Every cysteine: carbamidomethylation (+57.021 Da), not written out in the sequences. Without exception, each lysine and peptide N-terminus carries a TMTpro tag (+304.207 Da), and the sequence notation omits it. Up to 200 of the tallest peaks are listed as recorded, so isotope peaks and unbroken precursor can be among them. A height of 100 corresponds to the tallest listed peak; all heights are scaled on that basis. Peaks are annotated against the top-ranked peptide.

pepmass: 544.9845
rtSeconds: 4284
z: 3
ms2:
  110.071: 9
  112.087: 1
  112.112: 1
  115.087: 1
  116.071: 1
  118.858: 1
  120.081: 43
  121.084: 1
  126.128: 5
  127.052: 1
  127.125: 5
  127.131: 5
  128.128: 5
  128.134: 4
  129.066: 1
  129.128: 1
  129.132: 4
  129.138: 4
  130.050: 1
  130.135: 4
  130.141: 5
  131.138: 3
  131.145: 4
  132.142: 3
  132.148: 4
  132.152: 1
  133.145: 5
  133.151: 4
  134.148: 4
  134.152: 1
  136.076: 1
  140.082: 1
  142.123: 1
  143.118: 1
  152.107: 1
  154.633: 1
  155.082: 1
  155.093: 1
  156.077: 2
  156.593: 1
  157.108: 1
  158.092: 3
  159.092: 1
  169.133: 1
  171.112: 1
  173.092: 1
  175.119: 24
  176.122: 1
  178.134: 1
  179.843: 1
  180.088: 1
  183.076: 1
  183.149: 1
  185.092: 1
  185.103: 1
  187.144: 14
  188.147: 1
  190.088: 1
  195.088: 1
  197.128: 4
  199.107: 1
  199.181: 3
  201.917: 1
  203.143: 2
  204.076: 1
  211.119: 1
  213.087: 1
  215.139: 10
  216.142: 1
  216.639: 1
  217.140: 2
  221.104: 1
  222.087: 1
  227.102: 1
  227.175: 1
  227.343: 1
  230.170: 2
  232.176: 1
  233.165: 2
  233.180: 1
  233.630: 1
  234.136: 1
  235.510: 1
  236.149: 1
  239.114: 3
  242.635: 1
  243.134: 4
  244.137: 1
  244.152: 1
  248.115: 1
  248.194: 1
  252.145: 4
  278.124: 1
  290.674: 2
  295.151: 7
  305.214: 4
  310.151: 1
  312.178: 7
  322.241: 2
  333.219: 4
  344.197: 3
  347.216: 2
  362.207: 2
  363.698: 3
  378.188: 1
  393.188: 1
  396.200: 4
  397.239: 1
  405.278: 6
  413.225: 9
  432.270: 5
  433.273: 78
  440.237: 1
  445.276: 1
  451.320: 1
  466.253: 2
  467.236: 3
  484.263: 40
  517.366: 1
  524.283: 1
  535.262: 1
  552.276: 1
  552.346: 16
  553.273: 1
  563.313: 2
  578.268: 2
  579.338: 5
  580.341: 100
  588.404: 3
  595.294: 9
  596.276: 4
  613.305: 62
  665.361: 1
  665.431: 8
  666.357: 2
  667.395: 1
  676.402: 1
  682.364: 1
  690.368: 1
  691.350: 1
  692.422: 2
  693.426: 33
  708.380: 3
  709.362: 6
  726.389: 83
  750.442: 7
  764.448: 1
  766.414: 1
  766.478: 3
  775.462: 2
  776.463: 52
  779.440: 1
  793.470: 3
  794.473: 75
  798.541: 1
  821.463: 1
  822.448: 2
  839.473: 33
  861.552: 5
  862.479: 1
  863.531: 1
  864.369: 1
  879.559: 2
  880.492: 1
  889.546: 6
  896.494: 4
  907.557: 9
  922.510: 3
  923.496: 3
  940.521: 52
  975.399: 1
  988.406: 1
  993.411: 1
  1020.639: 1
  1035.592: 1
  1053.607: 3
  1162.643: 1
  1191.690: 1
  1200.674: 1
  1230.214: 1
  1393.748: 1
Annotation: {"175.119": "y1 +R", "312.178": "y2 +H", "156.593": "y2 2+", "413.225": "y3 +T", "484.263": "y4 +A", "242.635": "y4 2+", "613.305": "y5 +E", "726.389": "y6 +L", "363.698": "y6 2+", "839.473": "y7 +I", "940.521": "y8 +T", "1053.607": "y9 +I", "1200.674": "y10 +F", "433.273": "b1 +Q", "580.341": "b2 +F", "693.426": "b3 +I", "794.473": "b4 +T", "907.557": "b5 +I", "1020.639": "b6 +L", "157.108": "y1-H2O", "158.092": "y1-NH3", "295.151": "y2-NH3", "396.200": "y3-NH3", "466.253": "y4-H2O", "467.236": "y4-NH3", "233.630": "y4-H2O 2+", "595.294": "y5-H2O", "596.276": "y5-NH3", "708.380": "y6-H2O", "709.362": "y6-NH3", "821.463": "y7-H2O", "822.448": "y7-NH3", "922.510": "y8-H2O", "923.496": "y8-NH3", "1035.592": "y9-H2O", "563.313": "b2-NH3", "676.402": "b3-NH3", "776.463": "b4-H2O", "889.546": "b5-H2O", "405.278": "a1", "552.346": "a2", "665.431": "a3", "766.478": "a4", "879.559": "a5", "155.082": "int. AT-H2O", "173.092": "int. AT", "187.144": "int. IT-CO", "197.128": "int. IT-H2O", "199.181": "int. IL-CO", "211.119": "int. TH-CO", "215.139": "int. IT", "221.104": "int. TH-H2O", "227.175": "int. IL", "239.114": "int. TH", "243.134": "int. LE", "310.151": "int. ATH", "344.197": "int. FIT-H2O", "362.207": "int. FIT", "110.071": "immonium H", "112.087": "immonium R-NH3", "120.081": "immonium F", "305.214": "cleaved tag", "126.128": "tag reporter", "127.125": "tag reporter", "127.131": "tag reporter", "128.128": "tag reporter", "128.134": "tag reporter", "129.128": "tag reporter", "129.132": "tag reporter", "129.138": "tag reporter", "130.135": "tag reporter", "130.141": "tag reporter", "131.138": "tag reporter", "131.145": "tag reporter", "132.142": "tag reporter", "132.148": "tag reporter", "132.152": "tag reporter", "133.145": "tag reporter", "133.151": "tag reporter", "134.148": "tag reporter", "134.152": "tag reporter", "121.084": "immonium F iso1", "176.122": "y1 iso1", "188.147": "int. IT-CO iso1", "216.142": "int. IT iso1", "244.137": "int. LE iso1"}
Possible peptides:
  QFITILEATHR (prob. 99%)
Modified residues: only the fixed ones; Molecular formula: C68[13C]7H122N18[15N]2O20; Error: -0.2 ppm; Explained intensity: 90%; Backbone bonds with an ion: 10 of 10; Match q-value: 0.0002

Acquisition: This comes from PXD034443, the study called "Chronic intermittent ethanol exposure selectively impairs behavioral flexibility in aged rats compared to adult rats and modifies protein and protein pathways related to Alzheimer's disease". The sample was taken from Rattus norvegicus. Sample details: material: hippocampus; time: young adult (8 weeks old at start); tmt mix: ethanol gavage and water gavage rats; fraction: 13. The peptides come from proteins digested with trypsin. The spectra were recorded on Q Exactive HF.